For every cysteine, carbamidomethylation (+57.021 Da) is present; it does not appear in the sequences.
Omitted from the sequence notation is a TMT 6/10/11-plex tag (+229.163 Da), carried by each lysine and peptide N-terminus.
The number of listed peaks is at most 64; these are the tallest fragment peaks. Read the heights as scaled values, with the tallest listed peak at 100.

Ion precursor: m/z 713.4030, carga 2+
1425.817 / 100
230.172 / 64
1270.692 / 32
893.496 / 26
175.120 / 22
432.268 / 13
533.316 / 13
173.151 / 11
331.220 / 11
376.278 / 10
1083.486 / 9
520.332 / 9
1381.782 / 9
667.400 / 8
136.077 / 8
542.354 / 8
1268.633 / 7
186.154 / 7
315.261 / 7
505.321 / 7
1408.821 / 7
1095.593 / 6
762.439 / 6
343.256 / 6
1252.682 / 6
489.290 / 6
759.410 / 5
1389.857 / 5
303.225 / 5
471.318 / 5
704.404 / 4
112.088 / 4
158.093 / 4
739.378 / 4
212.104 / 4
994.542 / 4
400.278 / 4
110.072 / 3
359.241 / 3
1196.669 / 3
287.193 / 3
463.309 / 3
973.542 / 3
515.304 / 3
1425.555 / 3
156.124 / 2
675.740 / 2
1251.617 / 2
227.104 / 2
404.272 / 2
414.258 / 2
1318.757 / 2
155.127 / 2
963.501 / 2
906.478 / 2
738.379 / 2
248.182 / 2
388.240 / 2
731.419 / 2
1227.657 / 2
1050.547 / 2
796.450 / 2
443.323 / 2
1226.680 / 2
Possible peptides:
  TTTPEFGSK | 0.99
Calculated monoisotopic mass: 1424.7917 Da
Precursor mass error: -0.2 ppm
Intensity explained: 38%
Cleavages seen: 8 of 8
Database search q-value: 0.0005
From protein: Amidase (H16_A1882, Q0KAI8)
Residues: 124-132
Organism: Cupriavidus necator
Peak labels: 230.172 whole tag, 893.496 y6, 432.268 b2, 533.316 b3, 331.220 b1, 376.278 y1, 520.332 y3, 667.400 y4, 505.321 a3, 1095.593 y8, 759.410 b5, 303.225 a1, 704.404 prec-H2O++, 994.542 y7, 463.309 y2, 515.304 b3-H2O, 404.272 a2, 414.258 b2-H2O, 963.501 b7, 906.478 b6, 731.419 a5, 796.450 y5

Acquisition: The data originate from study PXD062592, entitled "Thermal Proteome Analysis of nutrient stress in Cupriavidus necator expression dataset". Taxon: Cupriavidus necator H16. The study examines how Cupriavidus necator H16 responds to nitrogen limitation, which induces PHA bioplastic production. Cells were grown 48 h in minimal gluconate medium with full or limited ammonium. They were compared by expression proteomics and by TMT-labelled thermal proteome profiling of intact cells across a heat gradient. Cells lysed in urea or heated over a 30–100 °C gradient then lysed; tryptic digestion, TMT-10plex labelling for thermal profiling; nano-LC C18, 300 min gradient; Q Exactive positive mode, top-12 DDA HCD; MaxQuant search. Conditions of this sample: strain: H16; material: cells. The enzyme used for digestion was trypsin. The instrument was Q Exactive. Peaks come from MaxQuant's processed lists, in which most multiply charged fragments are given as 1+.